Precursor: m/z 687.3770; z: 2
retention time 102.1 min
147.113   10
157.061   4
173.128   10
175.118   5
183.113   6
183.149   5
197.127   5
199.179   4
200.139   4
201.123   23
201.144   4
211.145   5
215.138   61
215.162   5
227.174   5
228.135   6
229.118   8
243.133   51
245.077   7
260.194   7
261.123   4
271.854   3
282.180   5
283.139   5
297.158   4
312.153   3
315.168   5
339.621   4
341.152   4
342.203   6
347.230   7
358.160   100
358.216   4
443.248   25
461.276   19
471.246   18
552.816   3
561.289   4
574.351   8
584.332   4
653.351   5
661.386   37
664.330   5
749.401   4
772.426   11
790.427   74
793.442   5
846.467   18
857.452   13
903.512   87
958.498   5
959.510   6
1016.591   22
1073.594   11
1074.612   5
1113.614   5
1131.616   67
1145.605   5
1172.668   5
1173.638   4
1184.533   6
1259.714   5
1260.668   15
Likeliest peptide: LEDILESINSIK
Posterior probability: 99%
PTMs: none
Calculated monoisotopic mass: 1372.7450 Da
Precursor mass error: -4.0 ppm
Explained intensity: 80%
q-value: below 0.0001
Protein match: Transmembrane emp24 domain-containing protein 5 (Tmed5, G3HED4)
Residues: 154-165
Taxon: Cricetulus griseus
Residues whose order the peaks leave open: none
Assigned peaks:
147.113   10 y(1)
157.061   4 n/a
173.128   10 int(SI-28)
175.118   5 n/a
183.113   6 int(SI-18)
183.149   5 n/a
197.127   5 n/a
199.179   4 int(IL-28)
200.139   4 int(IN-28)
201.123   23 int(SI)
201.144   4 n/a
211.145   5 n/a
215.138   61 a(2)
215.162   5 n/a
227.174   5 int(IL)
228.135   6 int(IN)
229.118   8 int(DI)
243.133   51 b(2)
245.077   7 int(ED)
260.194   7 y(2)
261.123   4 n/a
271.854   3 n/a
282.180   5 n/a
283.139   5 n/a
297.158   4 n/a
312.153   3 n/a
315.168   5 int(SIN)
339.621   4 n/a
341.152   4 n/a
342.203   6 int(DIL)
347.230   7 y(3)
358.160   100 b(3)
358.216   4 n/a
443.248   25 y(8)-18(2+)
461.276   19 y(4)
471.246   18 b(4)
552.816   3 n/a
561.289   4 n/a
574.351   8 y(5)
584.332   4 b(5)
653.351   5 n/a
661.386   37 y(6)
664.330   5 n/a
749.401   4 n/a
772.426   11 y(7)-18
790.427   74 y(7)
793.442   5 n/a
846.467   18 n/a
857.452   13 n/a
903.512   87 y(8)
958.498   5 n/a
959.510   6 n/a
1016.591   22 y(9)
1073.594   11 n/a
1074.612   5 n/a
1113.614   5 y(10)-18
1131.616   67 y(10)
1145.605   5 n/a
1172.668   5 n/a
1173.638   4 n/a
1184.533   6 n/a
1259.714   5 n/a
1260.668   15 y(11)

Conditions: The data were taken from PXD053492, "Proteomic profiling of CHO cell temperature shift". The sample was sourced from Cricetulus griseus. Recorded for this sample: strain: CHO-K1 (monoclonal antibody producing); material: cells; medium: SFM-II; treatment: temperature shift to 31 °C. The peptides result from digestion with trypsin. Precursors were fragmented using HCD; instrument: Orbitrap Eclipse.